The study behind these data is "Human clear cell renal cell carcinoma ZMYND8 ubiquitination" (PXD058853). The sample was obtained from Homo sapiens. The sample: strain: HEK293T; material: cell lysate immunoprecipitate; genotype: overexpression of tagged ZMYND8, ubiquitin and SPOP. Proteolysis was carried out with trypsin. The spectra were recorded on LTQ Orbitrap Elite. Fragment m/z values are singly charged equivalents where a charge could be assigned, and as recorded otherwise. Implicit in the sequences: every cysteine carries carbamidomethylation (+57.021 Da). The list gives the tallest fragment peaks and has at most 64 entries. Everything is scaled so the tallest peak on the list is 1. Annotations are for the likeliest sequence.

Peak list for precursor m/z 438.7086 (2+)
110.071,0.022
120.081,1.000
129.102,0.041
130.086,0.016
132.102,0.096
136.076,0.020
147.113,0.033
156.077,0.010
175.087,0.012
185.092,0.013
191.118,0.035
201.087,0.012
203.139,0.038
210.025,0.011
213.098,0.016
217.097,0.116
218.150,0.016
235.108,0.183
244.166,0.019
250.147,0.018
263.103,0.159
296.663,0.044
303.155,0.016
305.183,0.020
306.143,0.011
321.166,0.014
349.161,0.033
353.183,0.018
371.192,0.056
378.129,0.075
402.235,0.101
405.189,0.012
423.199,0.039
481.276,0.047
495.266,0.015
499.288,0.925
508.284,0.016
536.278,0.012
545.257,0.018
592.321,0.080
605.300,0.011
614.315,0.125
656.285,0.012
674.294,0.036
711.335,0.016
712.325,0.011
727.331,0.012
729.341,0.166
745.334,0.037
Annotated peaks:
imm. F 120.081
y1-18 129.102
y1-17 130.086
y1 147.113
int PS 185.092
y2 218.150
a2 235.108
y5^2 250.147
b2 263.103
y3 305.183
int PPSA 353.183
b3 378.129
y4 402.235
y5-18 481.276
y5 499.288
y6 614.315
y7-18 711.335
y7 729.341
Peptide candidates: {"FDDPPSAK": "very strong"}
Mods: none | Theoretical neutral mass: 875.4025 Da | Intensity explained: 77% | Specificity: one end was not made by the enzyme | Stretches of unproven order: none